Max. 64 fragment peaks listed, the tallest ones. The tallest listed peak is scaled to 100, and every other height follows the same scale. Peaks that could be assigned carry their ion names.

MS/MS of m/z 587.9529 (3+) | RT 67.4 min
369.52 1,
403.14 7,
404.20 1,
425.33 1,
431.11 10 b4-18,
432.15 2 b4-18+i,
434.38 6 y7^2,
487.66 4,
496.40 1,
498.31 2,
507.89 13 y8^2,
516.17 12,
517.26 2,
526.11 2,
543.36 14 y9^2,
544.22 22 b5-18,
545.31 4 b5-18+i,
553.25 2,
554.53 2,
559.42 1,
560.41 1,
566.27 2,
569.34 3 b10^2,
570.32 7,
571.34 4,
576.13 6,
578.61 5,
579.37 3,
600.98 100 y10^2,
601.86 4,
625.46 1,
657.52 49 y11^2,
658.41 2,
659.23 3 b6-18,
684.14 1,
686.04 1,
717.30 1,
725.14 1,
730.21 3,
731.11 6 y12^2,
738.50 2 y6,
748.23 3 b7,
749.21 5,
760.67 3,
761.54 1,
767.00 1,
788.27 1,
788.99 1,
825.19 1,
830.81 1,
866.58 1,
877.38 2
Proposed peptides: {"EGDFIDAFEIEHIAR": "secure"}
Elemental formula: C79H116N20O26
Bond coverage: 8 of 14
Neutral mass: 1760.837 Da
Order not shown by the fragments: E1-D3, E11-R15

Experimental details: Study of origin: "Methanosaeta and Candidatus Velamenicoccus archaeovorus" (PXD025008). Conditions of this sample: run type: fraction series; organism: Methanosaeta and Candidatus Velamenicoccus archaeovorus (enrichment culture); material: cells; medium: methanogenic medium with limonene as carbon source; extract: 10 000 S pellet (10kS cells); fraction: gel slice 04. The sample was digested using trypsin. Spectra from LTQ Orbitrap Velos, fragmentation method CID. Fragment masses are of low resolution, good to about 0.5 m/z.